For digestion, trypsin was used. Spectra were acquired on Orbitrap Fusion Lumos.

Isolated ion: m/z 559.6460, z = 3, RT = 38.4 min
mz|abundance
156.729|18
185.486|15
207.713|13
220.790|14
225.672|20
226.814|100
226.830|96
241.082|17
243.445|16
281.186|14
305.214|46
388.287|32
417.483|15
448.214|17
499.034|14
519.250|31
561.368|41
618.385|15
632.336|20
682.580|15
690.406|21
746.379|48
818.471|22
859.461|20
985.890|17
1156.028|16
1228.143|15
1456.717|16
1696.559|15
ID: K(tmtpro)QEQINLASGER (0.98)
Elemental formula: C64[13C]7H122N20[15N]2O24 | Error: -1.0 ppm | Explained intensity: 37% | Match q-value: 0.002 | Taxon: Bdellovibrio bacteriovorus | Precursor neutral mass: 1675.916 Da | Order taken from the database: K1-Q2, S9-R12
Ions assigned: y7 (746.379), whole tag (305.214), b2 (561.368), y5 (519.250), b4 (818.471), b3 (690.406), y8 (859.461), y6 (632.336), y4 (448.214), b2^2 (281.186)